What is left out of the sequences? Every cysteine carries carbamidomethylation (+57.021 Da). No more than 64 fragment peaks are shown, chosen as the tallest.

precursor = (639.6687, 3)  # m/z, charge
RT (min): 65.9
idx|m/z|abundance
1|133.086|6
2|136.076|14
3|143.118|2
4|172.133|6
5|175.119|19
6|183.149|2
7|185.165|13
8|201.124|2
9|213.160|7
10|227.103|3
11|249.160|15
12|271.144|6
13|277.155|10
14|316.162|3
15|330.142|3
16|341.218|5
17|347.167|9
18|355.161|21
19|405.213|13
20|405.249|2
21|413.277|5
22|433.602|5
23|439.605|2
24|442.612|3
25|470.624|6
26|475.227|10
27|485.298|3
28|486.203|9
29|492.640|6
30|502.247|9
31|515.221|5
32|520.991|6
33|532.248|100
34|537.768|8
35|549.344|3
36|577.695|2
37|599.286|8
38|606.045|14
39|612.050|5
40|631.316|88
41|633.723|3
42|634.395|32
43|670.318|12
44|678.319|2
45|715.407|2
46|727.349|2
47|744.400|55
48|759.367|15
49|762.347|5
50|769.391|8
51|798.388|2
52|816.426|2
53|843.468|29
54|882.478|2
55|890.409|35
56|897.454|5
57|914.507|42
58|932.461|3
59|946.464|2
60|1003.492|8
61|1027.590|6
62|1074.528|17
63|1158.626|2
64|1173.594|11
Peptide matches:
1. YLQPEQMIAVIVGQGDR (prob. 0.99)
Monoisotopic mass: 1915.9826 Da
Mass error: +0.9 ppm
Backbone bonds with an ion: 12 of 16
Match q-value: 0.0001
Source protein: Processing protease (ymxG, P74016)
Location: 473-489
Protein's organism: Synechocystis sp.
Order taken from the database: Y1-L2, P4-Q6, G15-D16
Peaks accounted for: y1 = 175.119 | y3 = 347.167 | y4 = 475.227 | y5 = 532.248 | y6²⁺ = 316.162 | y7 = 744.400 | y8 = 843.468 | y9 = 914.507 | y10 = 1027.590 | y11 = 1158.626 | b2 = 277.155 | b3 = 405.213 | b6 = 759.367 | b7 = 890.409 | b8 = 1003.492 | b9 = 1074.528 | b10 = 1173.594 | y3-NH3 = 330.142 | y5-NH3 = 515.221 | a2 = 249.160 | int VI-CO = 185.165 | int VI = 213.160 | int PE = 227.103 | int QPE = 355.161 | int PEQM = 486.203 | int PEQMI = 599.286 | imm Y = 136.076

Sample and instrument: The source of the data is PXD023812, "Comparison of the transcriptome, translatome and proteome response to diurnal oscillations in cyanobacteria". The sample analysed here came from Synechocystis sp. PCC 6803 substr. GT-I. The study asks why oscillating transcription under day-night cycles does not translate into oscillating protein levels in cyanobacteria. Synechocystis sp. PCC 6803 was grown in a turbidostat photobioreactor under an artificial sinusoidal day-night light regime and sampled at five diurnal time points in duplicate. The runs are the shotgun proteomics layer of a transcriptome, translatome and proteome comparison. The sample: strain: PCC 6803 substrain GT-I; material: cells; medium: BG-11; setting: turbidostat photobioreactor, artificial day-night light regime, 7% CO2. Protein digestion was performed with trypsin. Which instrument and fragmentation? Q Exactive HF and HCD.